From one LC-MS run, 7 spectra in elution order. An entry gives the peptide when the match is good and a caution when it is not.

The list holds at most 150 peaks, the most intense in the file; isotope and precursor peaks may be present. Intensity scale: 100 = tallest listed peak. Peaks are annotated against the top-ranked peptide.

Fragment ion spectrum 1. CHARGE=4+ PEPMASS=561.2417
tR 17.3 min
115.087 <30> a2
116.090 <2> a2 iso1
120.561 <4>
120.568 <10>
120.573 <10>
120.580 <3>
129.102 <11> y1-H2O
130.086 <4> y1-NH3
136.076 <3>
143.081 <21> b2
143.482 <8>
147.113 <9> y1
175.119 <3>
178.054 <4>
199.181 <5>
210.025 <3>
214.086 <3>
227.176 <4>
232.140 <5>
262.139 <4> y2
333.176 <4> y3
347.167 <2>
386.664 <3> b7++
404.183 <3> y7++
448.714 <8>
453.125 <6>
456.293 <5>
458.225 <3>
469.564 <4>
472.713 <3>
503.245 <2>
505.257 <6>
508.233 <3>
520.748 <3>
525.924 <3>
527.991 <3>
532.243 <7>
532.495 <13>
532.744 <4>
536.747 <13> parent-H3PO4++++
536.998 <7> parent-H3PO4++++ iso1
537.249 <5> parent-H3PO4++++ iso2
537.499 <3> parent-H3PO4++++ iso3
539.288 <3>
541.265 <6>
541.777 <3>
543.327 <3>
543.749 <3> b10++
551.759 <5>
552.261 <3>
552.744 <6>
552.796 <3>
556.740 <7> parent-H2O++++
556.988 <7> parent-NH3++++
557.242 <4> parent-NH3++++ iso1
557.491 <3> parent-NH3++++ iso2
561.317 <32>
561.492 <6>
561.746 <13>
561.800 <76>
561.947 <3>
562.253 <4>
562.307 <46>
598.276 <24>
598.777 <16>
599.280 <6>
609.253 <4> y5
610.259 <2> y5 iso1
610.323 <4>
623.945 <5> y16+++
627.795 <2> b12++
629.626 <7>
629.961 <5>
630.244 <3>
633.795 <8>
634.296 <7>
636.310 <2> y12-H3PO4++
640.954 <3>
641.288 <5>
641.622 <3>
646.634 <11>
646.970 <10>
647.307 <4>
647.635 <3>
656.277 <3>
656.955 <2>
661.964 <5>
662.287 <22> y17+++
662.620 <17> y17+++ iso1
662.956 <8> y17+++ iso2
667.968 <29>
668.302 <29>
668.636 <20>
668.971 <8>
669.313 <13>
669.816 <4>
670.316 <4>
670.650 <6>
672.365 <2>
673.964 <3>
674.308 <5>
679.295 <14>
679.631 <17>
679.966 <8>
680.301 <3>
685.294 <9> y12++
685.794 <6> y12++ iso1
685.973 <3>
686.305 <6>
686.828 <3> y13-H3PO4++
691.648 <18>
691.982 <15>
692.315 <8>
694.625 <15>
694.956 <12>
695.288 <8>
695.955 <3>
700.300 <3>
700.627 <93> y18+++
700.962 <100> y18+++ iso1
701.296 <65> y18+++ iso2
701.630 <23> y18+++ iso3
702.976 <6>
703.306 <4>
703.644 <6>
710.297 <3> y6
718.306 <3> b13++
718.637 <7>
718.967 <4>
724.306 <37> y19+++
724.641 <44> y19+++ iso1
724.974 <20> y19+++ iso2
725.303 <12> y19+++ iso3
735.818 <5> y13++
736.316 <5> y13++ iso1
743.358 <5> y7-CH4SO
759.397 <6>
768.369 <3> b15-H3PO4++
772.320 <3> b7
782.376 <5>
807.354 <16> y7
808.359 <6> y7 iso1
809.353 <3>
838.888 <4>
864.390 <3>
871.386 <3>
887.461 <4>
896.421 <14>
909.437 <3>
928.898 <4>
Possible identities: {"AADDRNETGRPAT(ph)PTM(ox)EADK": "98%"}
Mods: phosphorylation on T13 and oxidation on M16 | Elemental formula: C85H141N28O39PS | Matched intensity: 45% | Taxon: Caenorhabditis elegans

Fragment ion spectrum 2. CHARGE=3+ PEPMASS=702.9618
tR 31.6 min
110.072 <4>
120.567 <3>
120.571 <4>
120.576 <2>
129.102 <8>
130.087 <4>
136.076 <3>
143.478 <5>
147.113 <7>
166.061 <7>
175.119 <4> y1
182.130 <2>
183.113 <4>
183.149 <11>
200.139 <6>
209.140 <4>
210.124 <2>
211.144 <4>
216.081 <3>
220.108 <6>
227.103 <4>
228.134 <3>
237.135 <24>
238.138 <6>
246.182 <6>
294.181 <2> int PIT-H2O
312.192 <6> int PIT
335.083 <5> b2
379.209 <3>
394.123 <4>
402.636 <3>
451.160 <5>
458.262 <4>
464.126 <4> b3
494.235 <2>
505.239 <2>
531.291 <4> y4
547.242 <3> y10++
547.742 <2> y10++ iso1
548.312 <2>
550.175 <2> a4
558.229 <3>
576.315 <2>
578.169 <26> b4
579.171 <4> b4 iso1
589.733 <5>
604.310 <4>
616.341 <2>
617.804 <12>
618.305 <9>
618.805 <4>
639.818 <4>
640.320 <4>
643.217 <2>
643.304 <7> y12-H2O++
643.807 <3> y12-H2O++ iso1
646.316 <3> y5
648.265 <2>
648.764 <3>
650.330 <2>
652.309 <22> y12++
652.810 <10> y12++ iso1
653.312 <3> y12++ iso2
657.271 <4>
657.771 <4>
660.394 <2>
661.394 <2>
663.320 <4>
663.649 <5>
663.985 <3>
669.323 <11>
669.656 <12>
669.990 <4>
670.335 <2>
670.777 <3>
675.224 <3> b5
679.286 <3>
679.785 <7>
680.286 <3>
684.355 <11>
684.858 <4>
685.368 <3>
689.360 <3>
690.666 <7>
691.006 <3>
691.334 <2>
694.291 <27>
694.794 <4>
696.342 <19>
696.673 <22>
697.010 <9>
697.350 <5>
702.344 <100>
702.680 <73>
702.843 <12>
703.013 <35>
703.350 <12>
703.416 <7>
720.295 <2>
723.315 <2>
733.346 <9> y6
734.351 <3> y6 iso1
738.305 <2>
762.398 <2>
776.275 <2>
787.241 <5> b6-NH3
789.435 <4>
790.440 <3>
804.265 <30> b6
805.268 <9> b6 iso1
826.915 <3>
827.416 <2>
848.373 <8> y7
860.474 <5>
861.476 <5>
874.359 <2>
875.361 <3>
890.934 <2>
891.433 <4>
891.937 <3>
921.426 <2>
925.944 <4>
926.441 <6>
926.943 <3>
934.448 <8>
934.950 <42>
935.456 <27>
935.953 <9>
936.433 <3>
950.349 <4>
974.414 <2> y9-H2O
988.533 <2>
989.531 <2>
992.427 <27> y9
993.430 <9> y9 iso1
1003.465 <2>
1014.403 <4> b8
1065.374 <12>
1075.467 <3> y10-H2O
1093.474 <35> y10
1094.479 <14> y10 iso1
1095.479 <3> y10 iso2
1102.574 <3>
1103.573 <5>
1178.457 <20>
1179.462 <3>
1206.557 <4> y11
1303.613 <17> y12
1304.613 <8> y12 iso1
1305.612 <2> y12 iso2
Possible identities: {"(carb)-C(cam)MENPEPITGSDSDENLR": "75%"}

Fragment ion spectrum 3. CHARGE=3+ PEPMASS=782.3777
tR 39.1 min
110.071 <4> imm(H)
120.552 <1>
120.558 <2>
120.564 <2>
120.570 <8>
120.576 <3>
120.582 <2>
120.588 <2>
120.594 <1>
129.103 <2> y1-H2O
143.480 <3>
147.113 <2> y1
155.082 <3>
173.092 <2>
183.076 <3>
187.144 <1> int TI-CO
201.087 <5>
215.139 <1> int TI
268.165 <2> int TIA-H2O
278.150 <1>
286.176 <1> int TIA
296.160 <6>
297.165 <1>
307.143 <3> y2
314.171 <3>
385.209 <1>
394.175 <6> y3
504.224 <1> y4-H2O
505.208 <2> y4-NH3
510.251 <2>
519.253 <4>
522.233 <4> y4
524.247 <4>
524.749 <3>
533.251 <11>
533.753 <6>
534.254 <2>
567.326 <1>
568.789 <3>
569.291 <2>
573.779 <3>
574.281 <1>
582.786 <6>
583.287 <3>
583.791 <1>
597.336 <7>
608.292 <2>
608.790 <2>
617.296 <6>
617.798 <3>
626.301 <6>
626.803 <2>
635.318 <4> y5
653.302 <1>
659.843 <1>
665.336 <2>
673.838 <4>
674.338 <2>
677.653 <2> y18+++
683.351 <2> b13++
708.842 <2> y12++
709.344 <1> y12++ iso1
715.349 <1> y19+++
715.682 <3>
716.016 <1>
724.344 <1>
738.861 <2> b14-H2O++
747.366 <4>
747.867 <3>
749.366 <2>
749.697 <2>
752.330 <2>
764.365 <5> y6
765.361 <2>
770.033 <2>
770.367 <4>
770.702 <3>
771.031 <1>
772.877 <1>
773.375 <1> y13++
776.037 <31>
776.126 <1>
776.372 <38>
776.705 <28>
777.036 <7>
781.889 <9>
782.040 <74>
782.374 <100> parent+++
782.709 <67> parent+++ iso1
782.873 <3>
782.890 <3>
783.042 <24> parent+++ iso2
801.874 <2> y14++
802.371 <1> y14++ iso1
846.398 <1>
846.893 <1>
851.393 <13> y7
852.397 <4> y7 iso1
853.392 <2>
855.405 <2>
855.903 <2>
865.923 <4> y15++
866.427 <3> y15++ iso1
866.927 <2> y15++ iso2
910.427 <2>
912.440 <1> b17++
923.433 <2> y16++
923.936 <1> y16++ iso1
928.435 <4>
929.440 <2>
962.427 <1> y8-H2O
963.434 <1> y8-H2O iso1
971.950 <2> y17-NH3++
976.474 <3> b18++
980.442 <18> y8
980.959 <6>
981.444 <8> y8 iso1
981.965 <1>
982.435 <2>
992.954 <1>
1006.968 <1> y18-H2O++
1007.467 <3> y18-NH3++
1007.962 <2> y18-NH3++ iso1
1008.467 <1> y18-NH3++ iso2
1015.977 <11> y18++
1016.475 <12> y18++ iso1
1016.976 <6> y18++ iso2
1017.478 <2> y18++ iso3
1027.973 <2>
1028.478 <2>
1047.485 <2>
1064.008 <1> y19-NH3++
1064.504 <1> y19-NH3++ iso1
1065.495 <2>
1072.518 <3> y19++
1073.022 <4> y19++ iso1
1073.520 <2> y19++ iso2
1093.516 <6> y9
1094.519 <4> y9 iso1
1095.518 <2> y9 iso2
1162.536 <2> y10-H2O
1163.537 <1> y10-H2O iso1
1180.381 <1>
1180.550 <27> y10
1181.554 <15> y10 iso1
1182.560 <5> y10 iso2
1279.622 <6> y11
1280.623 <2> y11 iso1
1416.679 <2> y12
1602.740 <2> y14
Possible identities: {"(carb)-GTIANDKGEHVSIESEIQSC(cam)K": "65%"}

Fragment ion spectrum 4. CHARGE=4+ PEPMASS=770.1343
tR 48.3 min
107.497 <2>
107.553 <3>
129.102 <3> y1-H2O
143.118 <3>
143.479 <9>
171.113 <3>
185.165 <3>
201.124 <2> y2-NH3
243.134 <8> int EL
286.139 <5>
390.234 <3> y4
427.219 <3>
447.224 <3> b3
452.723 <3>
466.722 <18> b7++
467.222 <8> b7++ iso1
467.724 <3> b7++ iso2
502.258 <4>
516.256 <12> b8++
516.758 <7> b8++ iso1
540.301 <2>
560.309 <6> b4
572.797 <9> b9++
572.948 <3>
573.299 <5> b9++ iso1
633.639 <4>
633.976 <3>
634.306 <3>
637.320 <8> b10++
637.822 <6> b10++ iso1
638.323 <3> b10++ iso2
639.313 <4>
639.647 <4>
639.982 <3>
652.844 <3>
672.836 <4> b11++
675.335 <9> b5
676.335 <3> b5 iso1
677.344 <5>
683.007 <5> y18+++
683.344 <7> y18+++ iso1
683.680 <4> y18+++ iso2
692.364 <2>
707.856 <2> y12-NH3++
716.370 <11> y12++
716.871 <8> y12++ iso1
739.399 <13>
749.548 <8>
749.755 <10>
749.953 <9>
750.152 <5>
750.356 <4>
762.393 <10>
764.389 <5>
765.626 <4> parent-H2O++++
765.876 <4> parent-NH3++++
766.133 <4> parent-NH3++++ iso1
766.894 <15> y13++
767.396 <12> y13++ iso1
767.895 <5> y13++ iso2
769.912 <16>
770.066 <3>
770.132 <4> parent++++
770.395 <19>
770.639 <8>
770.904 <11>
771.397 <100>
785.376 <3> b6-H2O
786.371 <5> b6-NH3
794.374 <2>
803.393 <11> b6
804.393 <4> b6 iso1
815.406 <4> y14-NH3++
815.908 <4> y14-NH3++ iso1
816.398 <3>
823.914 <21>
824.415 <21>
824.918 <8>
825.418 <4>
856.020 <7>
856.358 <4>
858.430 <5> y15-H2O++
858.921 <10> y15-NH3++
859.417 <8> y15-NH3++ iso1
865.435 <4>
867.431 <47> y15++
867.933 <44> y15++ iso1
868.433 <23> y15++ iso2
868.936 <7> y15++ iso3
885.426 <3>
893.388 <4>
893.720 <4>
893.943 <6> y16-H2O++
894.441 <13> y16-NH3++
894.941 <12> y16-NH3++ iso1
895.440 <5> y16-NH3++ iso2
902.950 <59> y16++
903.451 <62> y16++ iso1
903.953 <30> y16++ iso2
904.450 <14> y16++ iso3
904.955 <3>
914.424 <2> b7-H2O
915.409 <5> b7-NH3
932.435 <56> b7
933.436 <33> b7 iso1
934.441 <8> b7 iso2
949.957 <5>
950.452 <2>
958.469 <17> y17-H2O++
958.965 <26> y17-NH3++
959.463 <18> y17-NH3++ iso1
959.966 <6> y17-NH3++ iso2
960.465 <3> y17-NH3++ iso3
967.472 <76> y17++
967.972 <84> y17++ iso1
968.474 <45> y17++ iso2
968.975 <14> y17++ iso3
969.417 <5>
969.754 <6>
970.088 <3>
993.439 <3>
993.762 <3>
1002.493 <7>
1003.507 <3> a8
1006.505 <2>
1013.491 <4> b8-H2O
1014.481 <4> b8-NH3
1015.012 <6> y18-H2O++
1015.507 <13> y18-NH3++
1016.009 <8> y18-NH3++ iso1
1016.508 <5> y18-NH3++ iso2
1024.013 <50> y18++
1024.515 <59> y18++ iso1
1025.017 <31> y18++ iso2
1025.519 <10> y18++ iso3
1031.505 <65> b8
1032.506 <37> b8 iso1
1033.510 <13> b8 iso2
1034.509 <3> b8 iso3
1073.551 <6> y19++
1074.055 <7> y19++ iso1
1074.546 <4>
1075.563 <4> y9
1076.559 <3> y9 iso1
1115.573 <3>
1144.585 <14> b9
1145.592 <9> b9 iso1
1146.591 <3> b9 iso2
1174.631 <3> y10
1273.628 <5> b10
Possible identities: {"(+26)-KYELDQEVIEASNTQEVTYRHQATAK": "40%"}

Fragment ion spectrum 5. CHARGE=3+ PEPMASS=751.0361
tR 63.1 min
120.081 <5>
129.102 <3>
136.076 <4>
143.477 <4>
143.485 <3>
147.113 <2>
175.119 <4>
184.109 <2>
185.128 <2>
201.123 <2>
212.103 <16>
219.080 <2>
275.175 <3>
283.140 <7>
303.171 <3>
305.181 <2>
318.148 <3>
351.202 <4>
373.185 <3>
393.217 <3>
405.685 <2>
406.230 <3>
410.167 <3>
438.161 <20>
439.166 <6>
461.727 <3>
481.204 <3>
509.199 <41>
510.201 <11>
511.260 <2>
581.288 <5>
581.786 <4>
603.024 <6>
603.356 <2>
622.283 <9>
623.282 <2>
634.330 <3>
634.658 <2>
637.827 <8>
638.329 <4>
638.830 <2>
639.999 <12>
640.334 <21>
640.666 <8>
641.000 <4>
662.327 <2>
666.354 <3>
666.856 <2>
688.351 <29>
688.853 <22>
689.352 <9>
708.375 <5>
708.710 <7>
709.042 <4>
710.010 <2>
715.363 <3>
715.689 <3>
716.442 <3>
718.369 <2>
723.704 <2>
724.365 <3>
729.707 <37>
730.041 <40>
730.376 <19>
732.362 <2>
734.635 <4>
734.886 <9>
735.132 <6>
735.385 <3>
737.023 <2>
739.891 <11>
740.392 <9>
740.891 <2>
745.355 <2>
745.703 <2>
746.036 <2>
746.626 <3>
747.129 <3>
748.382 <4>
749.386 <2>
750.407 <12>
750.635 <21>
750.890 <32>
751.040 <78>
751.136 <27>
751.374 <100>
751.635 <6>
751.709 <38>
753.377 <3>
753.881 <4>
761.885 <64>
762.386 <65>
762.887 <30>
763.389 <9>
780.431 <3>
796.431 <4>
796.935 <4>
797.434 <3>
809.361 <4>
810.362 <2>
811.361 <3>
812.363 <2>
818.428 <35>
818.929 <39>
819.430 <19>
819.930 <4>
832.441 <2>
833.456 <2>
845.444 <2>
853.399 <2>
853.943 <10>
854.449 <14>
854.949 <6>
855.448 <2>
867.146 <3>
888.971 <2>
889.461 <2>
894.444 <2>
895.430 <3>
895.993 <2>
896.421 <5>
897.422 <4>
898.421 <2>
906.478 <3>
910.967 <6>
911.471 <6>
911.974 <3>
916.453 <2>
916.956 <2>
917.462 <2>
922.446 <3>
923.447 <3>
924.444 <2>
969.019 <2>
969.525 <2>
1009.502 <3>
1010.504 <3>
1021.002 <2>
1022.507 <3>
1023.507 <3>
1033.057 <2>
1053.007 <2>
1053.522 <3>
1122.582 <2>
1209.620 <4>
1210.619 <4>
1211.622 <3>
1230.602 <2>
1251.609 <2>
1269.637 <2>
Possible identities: unidentified

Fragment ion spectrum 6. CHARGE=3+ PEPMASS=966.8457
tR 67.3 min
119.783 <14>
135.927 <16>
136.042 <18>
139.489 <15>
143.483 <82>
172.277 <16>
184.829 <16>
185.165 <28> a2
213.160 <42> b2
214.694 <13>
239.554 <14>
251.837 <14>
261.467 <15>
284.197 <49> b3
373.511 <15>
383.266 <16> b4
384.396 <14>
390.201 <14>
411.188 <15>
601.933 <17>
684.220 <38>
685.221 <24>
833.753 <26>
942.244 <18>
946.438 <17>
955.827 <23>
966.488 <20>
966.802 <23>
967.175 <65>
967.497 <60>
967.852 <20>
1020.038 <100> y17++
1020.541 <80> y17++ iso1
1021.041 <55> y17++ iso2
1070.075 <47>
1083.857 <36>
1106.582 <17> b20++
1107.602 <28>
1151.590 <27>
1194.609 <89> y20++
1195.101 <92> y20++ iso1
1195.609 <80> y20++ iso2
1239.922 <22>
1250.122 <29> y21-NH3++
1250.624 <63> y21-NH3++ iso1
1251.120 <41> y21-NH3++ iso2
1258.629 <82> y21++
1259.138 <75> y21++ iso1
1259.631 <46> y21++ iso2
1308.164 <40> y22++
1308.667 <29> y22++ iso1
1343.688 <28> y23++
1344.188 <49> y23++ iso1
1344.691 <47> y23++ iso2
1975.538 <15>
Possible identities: {"LVAVQSM(diox)VPLETDVRLLSDIVYYDK": "40%"}

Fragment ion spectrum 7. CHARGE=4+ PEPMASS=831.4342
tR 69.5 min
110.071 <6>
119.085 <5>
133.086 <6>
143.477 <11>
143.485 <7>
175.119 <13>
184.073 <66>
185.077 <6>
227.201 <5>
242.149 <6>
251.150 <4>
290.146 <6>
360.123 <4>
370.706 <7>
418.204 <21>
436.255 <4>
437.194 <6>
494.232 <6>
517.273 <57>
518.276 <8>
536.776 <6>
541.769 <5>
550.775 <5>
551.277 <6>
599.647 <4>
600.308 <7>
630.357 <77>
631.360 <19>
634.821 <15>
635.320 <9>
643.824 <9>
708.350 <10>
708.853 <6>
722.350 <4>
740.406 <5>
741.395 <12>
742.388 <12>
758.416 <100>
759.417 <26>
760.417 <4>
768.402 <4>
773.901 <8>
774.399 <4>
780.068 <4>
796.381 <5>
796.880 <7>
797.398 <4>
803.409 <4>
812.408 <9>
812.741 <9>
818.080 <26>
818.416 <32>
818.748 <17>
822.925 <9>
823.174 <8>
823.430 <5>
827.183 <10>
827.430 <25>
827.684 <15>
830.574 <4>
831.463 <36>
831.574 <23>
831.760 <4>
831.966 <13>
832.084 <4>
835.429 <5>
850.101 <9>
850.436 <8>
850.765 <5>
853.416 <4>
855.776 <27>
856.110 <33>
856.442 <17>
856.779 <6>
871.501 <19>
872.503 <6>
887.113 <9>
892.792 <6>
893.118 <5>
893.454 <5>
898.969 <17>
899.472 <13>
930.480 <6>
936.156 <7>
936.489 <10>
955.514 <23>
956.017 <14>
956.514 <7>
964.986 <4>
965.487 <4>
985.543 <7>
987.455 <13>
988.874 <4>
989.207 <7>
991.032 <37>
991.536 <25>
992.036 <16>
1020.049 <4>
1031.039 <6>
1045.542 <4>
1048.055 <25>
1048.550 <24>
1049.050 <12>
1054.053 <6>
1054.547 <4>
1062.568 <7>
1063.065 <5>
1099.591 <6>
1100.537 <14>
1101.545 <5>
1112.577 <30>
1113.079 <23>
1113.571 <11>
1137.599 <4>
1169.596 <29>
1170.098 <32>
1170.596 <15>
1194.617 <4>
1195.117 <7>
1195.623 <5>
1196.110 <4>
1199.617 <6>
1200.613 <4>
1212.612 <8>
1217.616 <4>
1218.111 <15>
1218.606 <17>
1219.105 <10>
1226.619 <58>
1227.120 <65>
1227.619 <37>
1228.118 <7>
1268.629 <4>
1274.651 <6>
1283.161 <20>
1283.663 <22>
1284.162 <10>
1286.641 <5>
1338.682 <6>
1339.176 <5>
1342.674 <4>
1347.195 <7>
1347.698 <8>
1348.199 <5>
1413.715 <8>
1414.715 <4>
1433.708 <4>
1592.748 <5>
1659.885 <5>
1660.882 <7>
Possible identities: no reliable match

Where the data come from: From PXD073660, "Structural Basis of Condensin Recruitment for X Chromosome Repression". Organism(s): Caenorhabditis elegans. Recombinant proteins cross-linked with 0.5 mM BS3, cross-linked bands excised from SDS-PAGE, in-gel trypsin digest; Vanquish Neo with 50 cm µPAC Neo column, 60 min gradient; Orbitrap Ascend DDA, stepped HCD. The sample: treatment: BS3 cross-linking; dose: 0.5 mM BS3; extract: in-gel trypsin digest of cross-linked bands. Proteins were subjected to digestion with trypsin. Data acquired on Orbitrap Ascend.